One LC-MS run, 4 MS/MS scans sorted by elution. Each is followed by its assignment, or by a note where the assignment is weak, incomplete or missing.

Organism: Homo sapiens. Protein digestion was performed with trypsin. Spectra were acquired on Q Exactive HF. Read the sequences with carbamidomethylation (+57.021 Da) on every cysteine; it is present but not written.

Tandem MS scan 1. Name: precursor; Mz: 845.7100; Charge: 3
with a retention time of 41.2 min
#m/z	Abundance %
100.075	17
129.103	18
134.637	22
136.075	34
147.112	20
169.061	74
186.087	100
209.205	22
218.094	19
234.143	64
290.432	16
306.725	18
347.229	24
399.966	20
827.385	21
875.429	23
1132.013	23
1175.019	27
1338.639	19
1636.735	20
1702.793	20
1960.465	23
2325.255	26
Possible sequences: no confident match

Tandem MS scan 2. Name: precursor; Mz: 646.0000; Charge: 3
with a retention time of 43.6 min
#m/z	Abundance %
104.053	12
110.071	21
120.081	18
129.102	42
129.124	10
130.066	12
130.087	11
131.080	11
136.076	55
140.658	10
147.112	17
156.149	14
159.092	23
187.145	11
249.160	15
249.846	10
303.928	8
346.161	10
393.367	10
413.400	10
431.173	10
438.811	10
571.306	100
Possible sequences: none found

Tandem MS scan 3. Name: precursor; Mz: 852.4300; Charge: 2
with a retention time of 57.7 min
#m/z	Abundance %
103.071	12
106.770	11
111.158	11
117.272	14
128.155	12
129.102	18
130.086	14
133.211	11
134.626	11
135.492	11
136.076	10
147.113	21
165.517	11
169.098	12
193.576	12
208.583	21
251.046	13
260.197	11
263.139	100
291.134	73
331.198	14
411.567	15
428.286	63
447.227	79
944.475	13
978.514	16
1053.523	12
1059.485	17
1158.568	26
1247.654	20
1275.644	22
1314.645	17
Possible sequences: no peptide assigned

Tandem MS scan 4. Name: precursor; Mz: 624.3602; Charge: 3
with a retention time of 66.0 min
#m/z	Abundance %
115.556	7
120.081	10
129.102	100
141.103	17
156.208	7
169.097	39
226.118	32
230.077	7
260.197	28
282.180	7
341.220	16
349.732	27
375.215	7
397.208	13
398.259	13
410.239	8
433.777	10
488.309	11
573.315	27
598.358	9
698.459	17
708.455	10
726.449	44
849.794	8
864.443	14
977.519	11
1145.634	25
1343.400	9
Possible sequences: no reliable match